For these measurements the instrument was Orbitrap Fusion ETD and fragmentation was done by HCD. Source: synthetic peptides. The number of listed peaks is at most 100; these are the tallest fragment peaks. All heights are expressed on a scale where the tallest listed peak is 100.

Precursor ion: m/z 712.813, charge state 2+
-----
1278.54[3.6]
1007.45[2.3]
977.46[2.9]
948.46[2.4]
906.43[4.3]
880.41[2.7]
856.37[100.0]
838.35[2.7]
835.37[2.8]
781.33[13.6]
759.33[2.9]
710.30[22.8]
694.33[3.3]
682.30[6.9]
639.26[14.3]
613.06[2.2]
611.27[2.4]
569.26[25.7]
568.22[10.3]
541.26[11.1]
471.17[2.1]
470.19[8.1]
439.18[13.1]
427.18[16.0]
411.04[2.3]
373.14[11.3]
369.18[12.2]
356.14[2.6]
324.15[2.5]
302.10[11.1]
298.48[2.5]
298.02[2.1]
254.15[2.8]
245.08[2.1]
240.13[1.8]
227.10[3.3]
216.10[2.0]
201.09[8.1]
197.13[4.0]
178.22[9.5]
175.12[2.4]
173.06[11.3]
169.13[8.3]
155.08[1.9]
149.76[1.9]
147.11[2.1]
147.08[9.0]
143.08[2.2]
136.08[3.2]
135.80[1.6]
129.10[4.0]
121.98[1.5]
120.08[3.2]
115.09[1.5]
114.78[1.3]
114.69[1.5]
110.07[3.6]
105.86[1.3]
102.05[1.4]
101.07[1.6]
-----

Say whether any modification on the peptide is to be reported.
Modifications to report: none.

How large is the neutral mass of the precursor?
It is 1423.611 Da, since (m/z − 1.00728) × 2 gives that value.

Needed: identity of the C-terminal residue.
Residue: glycine (G).

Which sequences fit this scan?
1. GDEAPVPPEDEAAAG (confidence 99%)

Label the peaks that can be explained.
147.08: y2+
856.37: y9+
173.06: b2+
302.10: b3+
373.14: b4+
470.19: b5+
569.26: b6+
1278.54: b13+
838.35: y9-H2O+
541.26: a6+
115.09: int(AA-CO)
143.08: int(AA)
169.13: int(PV-CO)
197.13: int(PV)
201.09: int(EA)
227.10: int(PE)
245.08: int(DE)
324.15: int(PPE)
439.18: int(PPED)
471.17: int(PEDE)
568.22: int(PPEDE)
639.26: int(PPEDEA)
102.05: immonium E

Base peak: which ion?
That peak, m/z 856.37, is y9+: the last 9 residues (PPEDEAAAG), charge 1+.

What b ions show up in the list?
b2, b3, b4, b5, b6 and b13.

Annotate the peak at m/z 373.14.
The signal at m/z 373.14 is annotated b4+: the first 4 residues (GDEA), charge 1+.

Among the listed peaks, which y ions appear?
y2 and y9.